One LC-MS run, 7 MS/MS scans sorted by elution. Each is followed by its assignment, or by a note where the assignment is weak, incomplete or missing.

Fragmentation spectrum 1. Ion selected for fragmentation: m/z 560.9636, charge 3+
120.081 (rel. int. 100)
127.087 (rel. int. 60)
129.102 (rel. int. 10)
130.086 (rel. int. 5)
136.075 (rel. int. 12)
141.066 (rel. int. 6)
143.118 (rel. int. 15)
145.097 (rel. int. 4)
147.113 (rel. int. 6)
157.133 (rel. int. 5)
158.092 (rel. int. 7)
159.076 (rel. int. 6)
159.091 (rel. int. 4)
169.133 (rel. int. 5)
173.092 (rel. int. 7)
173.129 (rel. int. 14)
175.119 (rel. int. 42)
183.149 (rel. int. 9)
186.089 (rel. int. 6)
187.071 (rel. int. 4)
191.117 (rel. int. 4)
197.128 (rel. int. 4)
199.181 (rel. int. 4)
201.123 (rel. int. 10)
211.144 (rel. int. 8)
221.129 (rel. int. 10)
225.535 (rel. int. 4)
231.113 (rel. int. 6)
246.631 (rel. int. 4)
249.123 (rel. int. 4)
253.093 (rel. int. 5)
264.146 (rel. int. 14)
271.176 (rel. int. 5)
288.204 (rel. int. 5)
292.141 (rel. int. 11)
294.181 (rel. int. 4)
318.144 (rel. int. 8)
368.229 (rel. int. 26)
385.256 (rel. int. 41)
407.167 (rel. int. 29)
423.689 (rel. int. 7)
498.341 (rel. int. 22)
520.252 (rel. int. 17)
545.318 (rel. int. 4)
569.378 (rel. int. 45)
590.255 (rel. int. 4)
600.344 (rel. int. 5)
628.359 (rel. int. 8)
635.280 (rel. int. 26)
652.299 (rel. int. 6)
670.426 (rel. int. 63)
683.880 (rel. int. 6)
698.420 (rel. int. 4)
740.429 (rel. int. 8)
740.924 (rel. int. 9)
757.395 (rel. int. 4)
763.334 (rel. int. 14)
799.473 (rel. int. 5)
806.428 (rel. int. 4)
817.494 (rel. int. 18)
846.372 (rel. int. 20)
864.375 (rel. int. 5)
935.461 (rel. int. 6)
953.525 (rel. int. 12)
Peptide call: [+57.0215]-PHDIDQTFTALPLR, fair or PH[+57.0215]DIDQTFTALPLR, speculative
The fragments leave the site open.
Explained peaks, taking the likeliest candidate: imm. F (120.081); y6 (670.426); a1 (127.087); y5 (569.378); y1 (175.119); y3 (385.256); b3 (407.167); y3-NH3 (368.229); b5 (635.280); y4 (498.341); b7-H2O (846.372); y7 (817.494); b4 (520.252); a2 (264.146); b6 (763.334); b2 (292.141); TF-CO internal (221.129); LP-CO internal (183.149); b5^2 (318.144); LP internal (211.144); y1-NH3 (158.092); TA internal (173.092); b7-H2O^2 (423.689); TF-H2O internal (231.113); HD internal (253.093); y2 (288.204); y2-NH3 (271.176); TA-CO internal (145.097); TF internal (249.123)

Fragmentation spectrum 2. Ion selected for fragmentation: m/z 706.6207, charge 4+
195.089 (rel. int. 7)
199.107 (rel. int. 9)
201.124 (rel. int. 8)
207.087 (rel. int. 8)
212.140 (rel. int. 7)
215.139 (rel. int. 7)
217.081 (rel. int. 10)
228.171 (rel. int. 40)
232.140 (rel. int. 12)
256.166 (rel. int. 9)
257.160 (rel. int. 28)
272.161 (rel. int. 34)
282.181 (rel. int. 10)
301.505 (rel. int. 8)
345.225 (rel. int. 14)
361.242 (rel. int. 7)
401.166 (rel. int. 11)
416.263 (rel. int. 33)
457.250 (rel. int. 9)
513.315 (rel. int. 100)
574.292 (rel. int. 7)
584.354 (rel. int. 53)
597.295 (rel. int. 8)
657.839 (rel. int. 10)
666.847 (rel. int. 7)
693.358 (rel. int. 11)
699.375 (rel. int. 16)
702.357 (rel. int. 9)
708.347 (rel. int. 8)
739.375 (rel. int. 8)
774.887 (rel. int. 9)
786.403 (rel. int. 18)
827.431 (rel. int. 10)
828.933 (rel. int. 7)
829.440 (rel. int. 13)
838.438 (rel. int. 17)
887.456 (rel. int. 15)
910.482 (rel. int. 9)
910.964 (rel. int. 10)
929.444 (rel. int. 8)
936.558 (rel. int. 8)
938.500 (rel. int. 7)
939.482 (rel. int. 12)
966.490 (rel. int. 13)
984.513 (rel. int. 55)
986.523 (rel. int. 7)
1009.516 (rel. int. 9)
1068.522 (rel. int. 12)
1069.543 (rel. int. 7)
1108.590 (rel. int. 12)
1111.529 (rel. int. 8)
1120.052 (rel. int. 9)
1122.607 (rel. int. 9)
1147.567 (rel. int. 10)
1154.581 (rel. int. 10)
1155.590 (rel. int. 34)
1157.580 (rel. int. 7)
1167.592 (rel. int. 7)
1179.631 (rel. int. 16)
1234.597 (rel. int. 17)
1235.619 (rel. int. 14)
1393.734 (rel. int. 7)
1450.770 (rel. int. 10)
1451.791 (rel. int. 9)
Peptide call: TGIAPERVDEVILGHSYPTSDAPAIGR selected as M+2, firm
PTMs: none
Matched intensity: 60%
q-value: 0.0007
Stretches of unproven order: T1-I3, A4-D9, I12-G14, G26-R27
Explained peaks: y5 (513.315); y10 (984.513); y6 (584.354); b3 (272.161); y4 (416.263); y5^2 (257.160); y8 (786.403); y12 (1234.597); y7 (699.375); y9 (887.456); y3 (345.225); y10-H2O (966.490); b16-NH3^2 (829.440); y2 (232.140); b10 (1068.522); b9 (939.482); PTSD internal (401.166); b14 (1450.770); y11 (1147.567); IAP internal (282.181); b17-NH3^2 (910.964); b17-H2O^2 (910.482); PT internal (199.107); b19-H2O^2 (1009.516); PERVD internal (597.295); GH internal (195.089); y11^2 (574.292); b16-H2O^2 (828.933); b11 (1167.592)

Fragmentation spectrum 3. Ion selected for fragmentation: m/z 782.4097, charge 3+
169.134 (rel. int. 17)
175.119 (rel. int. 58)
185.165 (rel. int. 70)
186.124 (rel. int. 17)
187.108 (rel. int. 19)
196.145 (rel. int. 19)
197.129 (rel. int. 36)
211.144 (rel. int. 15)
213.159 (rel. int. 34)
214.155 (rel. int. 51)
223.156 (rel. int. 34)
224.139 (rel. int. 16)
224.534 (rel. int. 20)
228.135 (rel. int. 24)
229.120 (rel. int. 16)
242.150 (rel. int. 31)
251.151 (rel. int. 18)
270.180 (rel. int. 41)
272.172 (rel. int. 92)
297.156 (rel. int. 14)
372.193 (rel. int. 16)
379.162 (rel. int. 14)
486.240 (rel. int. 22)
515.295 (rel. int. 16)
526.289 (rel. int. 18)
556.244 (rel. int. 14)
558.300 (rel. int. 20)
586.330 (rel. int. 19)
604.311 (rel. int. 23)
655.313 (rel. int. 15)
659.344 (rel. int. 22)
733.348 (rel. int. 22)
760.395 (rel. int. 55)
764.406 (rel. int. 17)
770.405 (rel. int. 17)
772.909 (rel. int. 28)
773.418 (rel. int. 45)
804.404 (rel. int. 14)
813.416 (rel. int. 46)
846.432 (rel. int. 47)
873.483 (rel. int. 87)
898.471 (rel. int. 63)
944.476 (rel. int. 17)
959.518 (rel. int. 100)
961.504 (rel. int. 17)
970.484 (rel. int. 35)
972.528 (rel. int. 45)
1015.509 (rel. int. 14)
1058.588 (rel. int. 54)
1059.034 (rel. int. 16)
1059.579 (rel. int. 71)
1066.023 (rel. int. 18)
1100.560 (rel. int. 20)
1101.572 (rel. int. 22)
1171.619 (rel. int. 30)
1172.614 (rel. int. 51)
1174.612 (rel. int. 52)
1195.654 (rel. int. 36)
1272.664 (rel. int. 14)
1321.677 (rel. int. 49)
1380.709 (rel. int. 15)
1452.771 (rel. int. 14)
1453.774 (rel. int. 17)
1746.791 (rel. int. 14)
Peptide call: AGVSSFGISGTNAHVILEQATER selected as M+1, good
PTMs: none
Matched intensity: 29%
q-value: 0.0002
Stretches of unproven order: A1-V3, S5-F6, G7-I8, S9-T11, N12-A13, Q19-E22
Explained peaks: y8 (959.518); y17^2 (898.471); y1 (175.119); y9 (1058.588); y7 (846.432); y15^2 (813.416); y10 (1195.654); b3 (228.135); y5 (604.311); y6 (733.348); b20-H2O^2 (961.504); y20^2 (1059.034); y12 (1380.709); y19^2 (1015.509); y15-H2O^2 (804.404); b4-H2O (297.156); SSFG internal (379.162)

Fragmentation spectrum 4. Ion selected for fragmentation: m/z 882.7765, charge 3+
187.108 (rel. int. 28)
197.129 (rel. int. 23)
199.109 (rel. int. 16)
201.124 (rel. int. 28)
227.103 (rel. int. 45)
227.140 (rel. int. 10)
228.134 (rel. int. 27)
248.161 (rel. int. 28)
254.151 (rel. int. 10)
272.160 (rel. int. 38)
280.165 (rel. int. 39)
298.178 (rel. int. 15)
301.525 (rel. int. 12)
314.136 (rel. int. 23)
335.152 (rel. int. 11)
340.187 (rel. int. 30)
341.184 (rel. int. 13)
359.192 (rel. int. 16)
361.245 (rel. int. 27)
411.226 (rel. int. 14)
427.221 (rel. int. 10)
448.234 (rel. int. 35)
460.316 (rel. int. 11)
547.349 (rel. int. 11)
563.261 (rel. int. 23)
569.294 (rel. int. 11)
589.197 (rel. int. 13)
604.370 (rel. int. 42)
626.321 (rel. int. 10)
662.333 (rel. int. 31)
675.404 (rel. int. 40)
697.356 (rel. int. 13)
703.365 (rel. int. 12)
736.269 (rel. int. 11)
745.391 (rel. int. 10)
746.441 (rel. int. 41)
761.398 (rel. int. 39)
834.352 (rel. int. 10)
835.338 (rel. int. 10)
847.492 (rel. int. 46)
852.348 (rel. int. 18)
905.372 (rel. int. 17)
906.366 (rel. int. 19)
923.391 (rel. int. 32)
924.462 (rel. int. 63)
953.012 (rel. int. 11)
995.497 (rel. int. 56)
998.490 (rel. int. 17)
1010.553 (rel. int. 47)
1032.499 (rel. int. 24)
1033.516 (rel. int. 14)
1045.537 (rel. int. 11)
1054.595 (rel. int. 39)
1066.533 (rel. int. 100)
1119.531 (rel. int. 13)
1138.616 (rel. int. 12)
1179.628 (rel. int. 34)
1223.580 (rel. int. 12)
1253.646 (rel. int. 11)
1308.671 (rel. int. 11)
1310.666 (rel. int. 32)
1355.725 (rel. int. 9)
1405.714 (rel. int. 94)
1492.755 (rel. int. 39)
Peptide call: TGSDNMFVAP[+15.9949]VTVGDGAYTAAGSVITK selected as M+1, good
PTMs: oxidation on P10
Matched intensity: 32%
Stretches of unproven order: T1-V8, P10-V13, G16-A17, T26-K27
Explained peaks: y10 (1010.553); y9 (847.492); y6 (604.370); y8 (746.441); y7 (675.404); y16-H2O (1492.755); b9 (923.391); y14 (1310.666); y2 (248.161); y3 (361.245); b9-NH3 (906.366); b8 (852.348); b9-H2O (905.372); b6-NH3 (589.197); y12 (1138.616); b7-NH3 (736.269); y13 (1253.646); y5 (547.349); y4 (460.316); b8-H2O (834.352); b8-NH3 (835.338)

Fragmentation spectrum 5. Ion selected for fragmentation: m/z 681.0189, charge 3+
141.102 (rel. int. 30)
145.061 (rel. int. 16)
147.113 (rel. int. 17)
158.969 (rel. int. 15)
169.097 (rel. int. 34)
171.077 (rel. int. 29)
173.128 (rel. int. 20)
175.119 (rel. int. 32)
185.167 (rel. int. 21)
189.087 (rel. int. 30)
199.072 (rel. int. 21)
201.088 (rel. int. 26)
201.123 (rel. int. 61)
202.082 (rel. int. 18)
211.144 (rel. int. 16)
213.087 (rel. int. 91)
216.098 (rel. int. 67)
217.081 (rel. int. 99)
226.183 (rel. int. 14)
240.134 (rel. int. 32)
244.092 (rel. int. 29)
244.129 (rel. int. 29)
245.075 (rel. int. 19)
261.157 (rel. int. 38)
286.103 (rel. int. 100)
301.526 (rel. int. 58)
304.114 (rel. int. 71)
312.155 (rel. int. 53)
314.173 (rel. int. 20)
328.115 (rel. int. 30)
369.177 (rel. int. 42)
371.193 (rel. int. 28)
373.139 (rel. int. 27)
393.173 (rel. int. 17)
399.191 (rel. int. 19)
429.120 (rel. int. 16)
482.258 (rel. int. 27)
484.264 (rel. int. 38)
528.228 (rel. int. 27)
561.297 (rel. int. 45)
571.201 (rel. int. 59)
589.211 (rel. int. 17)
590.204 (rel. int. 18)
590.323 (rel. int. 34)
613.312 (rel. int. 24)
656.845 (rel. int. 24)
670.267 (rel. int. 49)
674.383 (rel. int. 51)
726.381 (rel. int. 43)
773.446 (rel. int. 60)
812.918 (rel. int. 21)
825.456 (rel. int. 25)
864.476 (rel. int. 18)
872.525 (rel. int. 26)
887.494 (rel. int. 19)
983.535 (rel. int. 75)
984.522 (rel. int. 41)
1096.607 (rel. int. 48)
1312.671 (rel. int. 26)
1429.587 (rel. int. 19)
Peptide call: TDSLPDVSELGTVLEHTAR selected as M+1, firm
PTMs: none
Matched intensity: 36%
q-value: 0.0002
Stretches of unproven order: T1-D2, L4-V7, S8-E9, G11-T12, H16-A18
Explained peaks: b3-H2O (286.103); b2 (217.081); y9 (983.535); b3 (304.114); PDV internal (312.155); y10 (1096.607); y6 (726.381); y4 (484.264); y1 (175.119); a2 (189.087); PDVSE internal (528.228); y12 (1312.671); y7 (825.456); y5 (613.312); y12^2 (656.845); b2-H2O (199.072); b4-H2O (399.191)

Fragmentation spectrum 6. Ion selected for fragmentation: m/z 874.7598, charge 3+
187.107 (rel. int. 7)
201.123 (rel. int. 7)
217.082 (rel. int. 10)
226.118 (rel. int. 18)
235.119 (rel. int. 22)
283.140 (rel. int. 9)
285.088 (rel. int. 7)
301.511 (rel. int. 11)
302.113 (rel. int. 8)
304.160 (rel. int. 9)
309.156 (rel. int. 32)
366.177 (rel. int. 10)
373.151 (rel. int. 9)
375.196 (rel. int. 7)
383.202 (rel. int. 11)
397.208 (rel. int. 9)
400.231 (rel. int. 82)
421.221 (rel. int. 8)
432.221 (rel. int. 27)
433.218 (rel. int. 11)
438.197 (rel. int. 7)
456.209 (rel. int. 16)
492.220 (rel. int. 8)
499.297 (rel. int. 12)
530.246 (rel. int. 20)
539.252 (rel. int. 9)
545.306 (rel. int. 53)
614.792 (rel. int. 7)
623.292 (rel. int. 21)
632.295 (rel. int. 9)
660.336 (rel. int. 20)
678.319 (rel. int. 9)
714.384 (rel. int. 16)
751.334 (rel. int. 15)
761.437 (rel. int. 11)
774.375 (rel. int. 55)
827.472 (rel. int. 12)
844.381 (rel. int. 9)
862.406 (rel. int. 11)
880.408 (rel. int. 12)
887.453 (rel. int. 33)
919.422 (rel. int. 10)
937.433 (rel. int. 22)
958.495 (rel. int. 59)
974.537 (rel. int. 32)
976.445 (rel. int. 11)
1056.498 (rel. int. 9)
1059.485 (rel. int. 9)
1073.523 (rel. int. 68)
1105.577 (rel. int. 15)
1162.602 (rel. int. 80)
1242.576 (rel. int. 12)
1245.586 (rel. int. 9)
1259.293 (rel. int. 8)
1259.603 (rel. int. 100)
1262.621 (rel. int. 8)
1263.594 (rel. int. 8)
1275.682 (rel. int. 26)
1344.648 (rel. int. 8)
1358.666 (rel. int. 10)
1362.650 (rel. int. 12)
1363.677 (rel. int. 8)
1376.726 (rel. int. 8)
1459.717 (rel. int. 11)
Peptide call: SVPHAGETTGPQTVWDALNDLGAER selected as M+1, firm
PTMs: none
Matched intensity: 57%
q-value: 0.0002
Stretches of unproven order: S1-V2, P3-H4, A5-E7, P11-Q12, E24-R25
Explained peaks: y11 (1259.603); y10 (1073.523); y9 (958.495); y7 (774.375); y5 (545.306); y8 (887.453); y4 (432.221); b10 (937.433); PH internal (235.119); b13-H2O^2 (623.292); y6 (660.336); PQ internal (226.118); b9 (880.408); y11-NH3 (1242.576); b14 (1362.650); y13 (1459.717); b9-H2O (862.406); b10-H2O (919.422); y12 (1358.666); GPQ internal (283.140); b13-H2O (1245.586); b13^2 (632.295); WDA internal (373.151); b7 (678.319); y10-NH3 (1056.498); y2 (304.160); WD internal (302.113); b13 (1263.594); PHAGE internal (492.220); b4 (421.221); b14-H2O (1344.648); TV internal (201.123); y3 (375.196); b2 (187.107)

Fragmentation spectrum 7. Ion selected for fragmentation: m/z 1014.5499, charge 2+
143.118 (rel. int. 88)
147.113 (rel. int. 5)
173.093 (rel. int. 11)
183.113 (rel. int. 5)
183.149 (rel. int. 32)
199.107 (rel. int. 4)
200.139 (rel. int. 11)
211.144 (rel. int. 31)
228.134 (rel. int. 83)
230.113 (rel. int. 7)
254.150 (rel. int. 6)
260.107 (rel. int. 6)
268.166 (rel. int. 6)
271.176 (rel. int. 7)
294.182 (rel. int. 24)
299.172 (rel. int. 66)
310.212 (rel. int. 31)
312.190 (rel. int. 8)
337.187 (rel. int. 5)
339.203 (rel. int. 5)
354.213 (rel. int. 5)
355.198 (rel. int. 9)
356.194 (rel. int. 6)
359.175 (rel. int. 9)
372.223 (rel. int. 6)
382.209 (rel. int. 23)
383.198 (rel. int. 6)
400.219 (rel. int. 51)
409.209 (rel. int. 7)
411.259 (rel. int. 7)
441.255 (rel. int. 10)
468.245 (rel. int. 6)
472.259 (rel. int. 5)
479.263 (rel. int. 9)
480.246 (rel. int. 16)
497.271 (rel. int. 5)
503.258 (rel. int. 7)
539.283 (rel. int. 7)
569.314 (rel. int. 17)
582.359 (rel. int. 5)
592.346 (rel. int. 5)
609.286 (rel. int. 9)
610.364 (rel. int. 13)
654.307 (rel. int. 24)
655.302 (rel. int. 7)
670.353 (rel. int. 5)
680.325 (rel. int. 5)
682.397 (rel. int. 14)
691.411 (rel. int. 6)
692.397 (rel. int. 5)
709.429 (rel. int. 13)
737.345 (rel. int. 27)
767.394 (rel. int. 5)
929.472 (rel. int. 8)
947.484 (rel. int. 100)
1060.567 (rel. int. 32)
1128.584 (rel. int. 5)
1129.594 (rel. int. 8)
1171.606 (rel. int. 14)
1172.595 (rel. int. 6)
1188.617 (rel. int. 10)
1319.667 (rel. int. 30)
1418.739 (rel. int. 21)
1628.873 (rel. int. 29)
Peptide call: [+57.0215]-LGATPIVMQLPIGAEADFK, fair
Explained peaks: y9 (947.484); a1 (143.118); b2 (228.134); b3 (299.172); b4 (400.219); PI-CO internal (183.149); y10 (1060.567); PI internal (211.144); PIV internal (310.212); y12 (1319.667); y15 (1628.873); y7 (737.345); y2 (294.182); b4-H2O (382.209); y13 (1418.739); PIVMQ internal (569.314); y4 (480.246); y11-NH3 (1171.606); PIVMQL internal (682.397); b7 (709.429); a2 (200.139); AT internal (173.093); PIVM internal (441.255); y11 (1188.617); y5 (609.286); VMQ internal (359.175); b5-H2O (479.263); TPI internal (312.190); y9-H2O (929.472); GAT internal (230.113); PIGAEA internal (539.283); y3 (409.209); a3 (271.176); TPIV internal (411.259); MQ internal (260.107); PIG internal (268.166); PIGAE internal (468.245); a4 (372.223); b7-H2O (691.411); QLP internal (339.203); y6 (680.325); b6-H2O (592.346); b5 (497.271); y1 (147.113); IVMQ internal (472.259); TP internal (199.107)

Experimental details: Organism of origin: Streptomyces peucetius subsp. caesius. The peptides result from digestion with trypsin. The peptide ions were fragmented by HCD; the mass spectrometer was Q Exactive HF.